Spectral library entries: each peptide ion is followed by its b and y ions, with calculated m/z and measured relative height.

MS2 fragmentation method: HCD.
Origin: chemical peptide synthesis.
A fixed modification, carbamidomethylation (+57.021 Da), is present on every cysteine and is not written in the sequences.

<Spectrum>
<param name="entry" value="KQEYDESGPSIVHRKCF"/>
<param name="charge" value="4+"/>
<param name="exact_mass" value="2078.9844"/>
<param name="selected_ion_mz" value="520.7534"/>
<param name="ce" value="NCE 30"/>
<masses>166.086 257.161 326.117 332.650 374.190 381.875 386.203 397.172 400.882 423.724 429.892 440.688 454.212 480.266 523.782 549.267 572.308 600.819 610.313 644.335 664.294 708.856 747.372 766.370 793.336 846.440 880.368 937.390 959.524 1046.556</masses>
<heights>16 5 6 4 3 35 20 2 9 6 4 1 3 7 33 15 100 79 4 85 50 10 13 4 21 14 2 3 3 2</heights>
<ion>"y1" "b2" "y2" "b5^2" "y5^2" "y9^3" "b3" "b6^2" "y10^3" "y6^2" "y11^3" "b7^2" "y3" "y7^2" "y8^2" "b4" "y9^2" "y10^2" "y4" "y11^2" "b5" "y12^2" "y5" "y13^2" "b6" "y6" "b7" "b8" "y7" "y8"</ion>
</Spectrum>

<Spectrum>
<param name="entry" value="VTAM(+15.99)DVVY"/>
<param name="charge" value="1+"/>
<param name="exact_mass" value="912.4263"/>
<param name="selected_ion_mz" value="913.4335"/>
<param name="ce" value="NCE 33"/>
<masses>201.123 272.160 281.150 419.196 534.223 633.291 732.360</masses>
<heights>8 12 2 27 100 34 3</heights>
<ion>"b2" "b3" "y2" "b4" "b5" "b6" "b7"</ion>
</Spectrum>